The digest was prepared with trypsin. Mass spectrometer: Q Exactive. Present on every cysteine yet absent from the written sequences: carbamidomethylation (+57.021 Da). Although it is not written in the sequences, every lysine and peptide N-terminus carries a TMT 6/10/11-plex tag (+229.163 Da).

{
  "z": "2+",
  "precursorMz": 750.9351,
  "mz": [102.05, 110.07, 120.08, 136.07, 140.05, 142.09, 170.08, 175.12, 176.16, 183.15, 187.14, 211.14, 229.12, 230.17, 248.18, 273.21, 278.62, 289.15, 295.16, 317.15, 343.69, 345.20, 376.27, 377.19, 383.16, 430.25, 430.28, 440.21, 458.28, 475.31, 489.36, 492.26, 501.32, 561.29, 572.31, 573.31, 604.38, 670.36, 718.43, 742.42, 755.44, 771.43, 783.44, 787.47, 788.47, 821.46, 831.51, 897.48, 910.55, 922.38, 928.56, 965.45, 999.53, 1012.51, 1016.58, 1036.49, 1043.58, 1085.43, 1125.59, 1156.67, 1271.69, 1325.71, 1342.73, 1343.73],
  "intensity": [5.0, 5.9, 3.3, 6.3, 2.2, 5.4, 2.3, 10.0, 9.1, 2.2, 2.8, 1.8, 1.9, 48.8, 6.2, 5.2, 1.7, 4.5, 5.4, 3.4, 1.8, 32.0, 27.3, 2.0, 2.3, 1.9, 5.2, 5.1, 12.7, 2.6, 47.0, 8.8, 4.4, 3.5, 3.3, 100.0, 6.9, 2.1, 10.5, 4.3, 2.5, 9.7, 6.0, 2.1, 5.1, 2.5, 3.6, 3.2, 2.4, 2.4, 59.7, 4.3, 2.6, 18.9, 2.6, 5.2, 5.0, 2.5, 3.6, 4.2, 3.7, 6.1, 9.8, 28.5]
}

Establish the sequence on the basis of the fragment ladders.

In neutral form, the 2+ precursor at m/z 750.9351 has a mass of 1499.856 Da.

Start at 19.018 (water plus a proton) and follow the y series from the C-terminus:
y1 376.27: +357.25 = K(+229.16)
y2 489.36: +113.09 = L/I
y3 604.38: +115.02 = D
y4 718.43: +114.05 = N
y5 831.51: +113.08 = L/I
y6 928.56: +97.05 = P
y7 1043.58: +115.02 = D
y8 1156.67: +113.09 = L/I
The last y ion falls 344.19 short of MH+, which corresponds to D with the terminal +229.16

b ladder as read from the N-terminus, with a proton (1.007) as the base:
b1 345.20: +344.19 = D with the terminal +229.16
b2 458.28: +113.08 = L/I
b3 573.31: +115.03 = D
b4 670.36: +97.05 = P
b5 783.44: +113.08 = L/I
b6 897.48: +114.04 = N
b7 1012.51: +115.03 = D
b8 1125.59: +113.08 = L/I
Delta (MH+ - H2O - last b): 357.26 = K(+229.16)

Match: DLDPLNDLK, calculated mass 1499.860 Da. The ladders do not distinguish L from I.

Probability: 0.99
Assigned peaks: 573.31 -> b3; 928.56 -> y6; 230.17 -> whole tag; 489.36 -> y2; 345.20 -> b1; 376.27 -> y1; 1012.51 -> b7; 458.28 -> b2; 718.43 -> y4; 604.38 -> y3; 783.44 -> b5; 430.28 -> a2; 440.21 -> int(DPLN); 1043.58 -> y7; 742.42 -> parent-17^2; 1156.67 -> y8; 1125.59 -> b8; 831.51 -> y5; 897.48 -> b6; 755.44 -> a5; 910.55 -> y6-18; 183.15 -> int(PL-28); 670.36 -> b4; 229.12 -> int(LD); 211.14 -> int(PL)